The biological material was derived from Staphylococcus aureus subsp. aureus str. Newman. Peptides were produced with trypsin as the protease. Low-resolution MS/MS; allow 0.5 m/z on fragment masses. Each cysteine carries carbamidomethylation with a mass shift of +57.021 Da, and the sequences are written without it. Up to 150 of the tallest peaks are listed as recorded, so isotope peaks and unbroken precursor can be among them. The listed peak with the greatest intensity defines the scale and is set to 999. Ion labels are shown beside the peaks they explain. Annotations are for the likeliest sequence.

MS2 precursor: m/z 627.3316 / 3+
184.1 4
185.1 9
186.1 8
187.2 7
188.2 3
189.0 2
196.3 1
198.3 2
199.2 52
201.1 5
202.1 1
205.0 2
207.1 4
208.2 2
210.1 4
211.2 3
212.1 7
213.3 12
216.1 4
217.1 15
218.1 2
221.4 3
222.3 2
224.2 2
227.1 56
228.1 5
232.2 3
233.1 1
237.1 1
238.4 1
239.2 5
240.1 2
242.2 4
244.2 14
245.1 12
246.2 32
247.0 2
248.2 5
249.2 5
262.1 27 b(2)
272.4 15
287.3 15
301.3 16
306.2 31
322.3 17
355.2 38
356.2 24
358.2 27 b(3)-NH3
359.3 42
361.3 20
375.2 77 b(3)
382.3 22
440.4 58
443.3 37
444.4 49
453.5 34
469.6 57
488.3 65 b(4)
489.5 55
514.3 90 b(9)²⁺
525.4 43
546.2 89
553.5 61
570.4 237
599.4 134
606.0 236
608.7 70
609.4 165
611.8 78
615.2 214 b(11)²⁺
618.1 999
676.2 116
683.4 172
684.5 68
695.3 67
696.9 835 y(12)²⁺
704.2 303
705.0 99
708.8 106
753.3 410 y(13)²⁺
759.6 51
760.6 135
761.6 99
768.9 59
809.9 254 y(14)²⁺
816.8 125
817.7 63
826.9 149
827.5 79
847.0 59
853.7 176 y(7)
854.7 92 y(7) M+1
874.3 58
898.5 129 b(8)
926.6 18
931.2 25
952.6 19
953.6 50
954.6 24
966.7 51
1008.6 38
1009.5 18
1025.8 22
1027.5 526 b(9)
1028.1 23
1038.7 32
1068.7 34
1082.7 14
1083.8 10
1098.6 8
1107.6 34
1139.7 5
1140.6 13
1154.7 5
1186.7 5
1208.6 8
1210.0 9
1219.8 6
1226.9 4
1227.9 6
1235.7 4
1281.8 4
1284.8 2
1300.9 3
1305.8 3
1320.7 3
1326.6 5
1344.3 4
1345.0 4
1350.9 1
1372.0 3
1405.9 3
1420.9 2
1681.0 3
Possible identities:
- M(+15.99)NLIPTVIETTNR(+10.01)GER(+10.01) (likely, 70%)